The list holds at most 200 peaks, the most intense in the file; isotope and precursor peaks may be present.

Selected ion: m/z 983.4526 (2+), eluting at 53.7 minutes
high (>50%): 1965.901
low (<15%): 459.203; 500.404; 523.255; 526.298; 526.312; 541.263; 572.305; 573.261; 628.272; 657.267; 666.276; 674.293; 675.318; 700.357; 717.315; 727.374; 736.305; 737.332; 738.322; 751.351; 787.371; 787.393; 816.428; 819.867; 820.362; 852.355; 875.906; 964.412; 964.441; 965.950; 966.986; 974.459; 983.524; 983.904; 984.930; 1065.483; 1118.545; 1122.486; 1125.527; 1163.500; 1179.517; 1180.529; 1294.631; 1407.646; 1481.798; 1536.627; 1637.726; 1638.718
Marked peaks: 573.26 [y4], 736.31 [y5 +Y], 964.44 [y7 +LD], 1065.48 [y8 +T], 1122.49 [y9 +G], 1179.52 [y10 +G], 1407.65 [y12 +DL], 1637.73 [y14 +TE], 875.91 [y15++ +L], 674.29 [b6], 787.39 [b7 +L], 541.26 [b5-H2O], 657.27 [b6-NH3], 974.46 [precursor-H2O++], 1965.90 [precursor], 1180.53 [y10 iso1], 1638.72 [y14 iso1]
Candidate: SQLTEDLGGTLDYC(pam)HSR - 0.99
Modified residues: propionamide on C14
Formula: C81H128N24O31S
Calculated monoisotopic mass: 1964.8898 Da
Explained intensity: 64%
Bond coverage: 10 of 16
Protein match: Guanine nucleotide exchange factor DBS (MCF2L, O15068)
Observed mass: 1964.891 Da

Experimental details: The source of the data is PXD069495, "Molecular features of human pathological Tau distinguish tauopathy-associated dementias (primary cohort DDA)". The sample was prepared from Homo sapiens. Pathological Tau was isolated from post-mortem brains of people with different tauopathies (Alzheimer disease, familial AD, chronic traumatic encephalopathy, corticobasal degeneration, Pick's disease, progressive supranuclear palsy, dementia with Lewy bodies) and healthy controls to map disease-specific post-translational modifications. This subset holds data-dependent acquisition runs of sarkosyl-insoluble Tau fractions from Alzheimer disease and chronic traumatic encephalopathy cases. Conditions of this sample: material: cerebral cortex; clinical group: chronic traumatic encephalopathy; extract: sarkosyl-insoluble fraction. Proteins were subjected to digestion with trypsin. The mass spectrometer was timsTOF Pro.